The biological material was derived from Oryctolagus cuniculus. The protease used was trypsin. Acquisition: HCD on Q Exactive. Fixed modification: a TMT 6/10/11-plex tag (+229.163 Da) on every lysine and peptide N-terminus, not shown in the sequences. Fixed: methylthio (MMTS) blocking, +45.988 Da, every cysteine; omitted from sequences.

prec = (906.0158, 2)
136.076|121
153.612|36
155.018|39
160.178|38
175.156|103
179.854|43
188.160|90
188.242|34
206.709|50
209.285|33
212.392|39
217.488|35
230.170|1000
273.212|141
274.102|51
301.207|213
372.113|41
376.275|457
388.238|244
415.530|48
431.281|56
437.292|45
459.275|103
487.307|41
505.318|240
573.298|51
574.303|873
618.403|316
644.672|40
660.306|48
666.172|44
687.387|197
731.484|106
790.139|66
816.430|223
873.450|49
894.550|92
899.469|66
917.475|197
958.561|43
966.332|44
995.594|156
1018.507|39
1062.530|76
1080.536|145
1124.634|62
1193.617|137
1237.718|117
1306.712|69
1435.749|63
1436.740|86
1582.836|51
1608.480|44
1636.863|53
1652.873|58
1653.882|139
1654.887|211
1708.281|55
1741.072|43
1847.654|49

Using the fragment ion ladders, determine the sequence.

For precursor m/z 906.0158 and charge 2+: neutral mass 1810.017 Da.

With water plus a proton (19.018) as the starting point, the y ladder from the C-terminus reads:
y1 376.275: +357.257 = K(+229.16)
y2 505.318: +129.043 = E
y3 618.403: +113.085 = L/I
y4 731.484: +113.081 = L/I
y5 894.550: +163.066 = Y
y6 995.594: +101.044 = T
y7 1124.634: +129.040 = E
y8 1237.718: +113.084 = L/I
Whole peptide (MH+) minus the last y ion: 573.31 = an unassigned stretch

b series from the N-terminal end, starting value H+ (1.007):
b1 301.207: +300.200 = A with the terminal +229.16
b2 388.238: +87.031 = S
b3 459.275: +71.037 = A
b4 574.303: +115.028 = D
b5 687.387: +113.084 = L/I
b6 816.430: +129.043 = E
b7 917.475: +101.045 = T
b8 1080.536: +163.061 = Y
b9 1193.617: +113.081 = L/I
b10 1306.712: +113.095 = L/I
b11 1435.749: +129.037 = E
Delta (MH+ - H2O - last b): 357.26 = K(+229.16)

Calculated mass 1810.013 Da; matched peptide ASADIETYLLEK. The mass differences alone cannot distinguish L from I.

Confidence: secure
Peak assignments:
376.275  y1
505.318  y2
618.403  y3
731.484  y4
894.550  y5
995.594  y6
1124.634  y7
1237.718  y8
301.207  b1
388.238  b2
459.275  b3
574.303  b4
687.387  b5
816.430  b6
917.475  b7
1080.536  b8
1193.617  b9
1306.712  b10
1435.749  b11
487.307  y2-H2O
899.469  b7-H2O
1062.530  b8-H2O
273.212  a1
431.281  a3
274.102  internal SAD
136.076  imm(Y)
230.170  tag ion
1436.740  b11 isotope